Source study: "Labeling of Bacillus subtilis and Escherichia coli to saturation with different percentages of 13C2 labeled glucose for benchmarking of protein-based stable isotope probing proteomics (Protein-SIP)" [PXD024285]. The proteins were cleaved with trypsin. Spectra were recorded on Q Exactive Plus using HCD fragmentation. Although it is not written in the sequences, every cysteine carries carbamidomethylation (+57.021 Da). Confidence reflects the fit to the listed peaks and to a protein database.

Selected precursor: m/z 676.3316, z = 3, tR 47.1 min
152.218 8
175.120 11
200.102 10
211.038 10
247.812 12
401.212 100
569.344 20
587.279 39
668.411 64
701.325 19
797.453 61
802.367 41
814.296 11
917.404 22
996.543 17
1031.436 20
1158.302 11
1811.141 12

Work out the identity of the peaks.
y1 at 175.12 | int. AQ at 200.10 | y3 at 401.21 | b5 at 569.34 | y5 at 587.28 | b6 at 668.41 | y6 at 701.33 | b7 at 797.45 | y7 at 802.37 | y8 at 917.40 | b9 at 996.54 | y9 at 1031.44

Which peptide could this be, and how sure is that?
VRELAVEAQNDTNGEPER - 0.99

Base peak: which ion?
It is y3 at m/z 401.212: the last 3 residues (PER), charge 1+.

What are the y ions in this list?
y1, y3, y5, y6, y7, y8 and y9.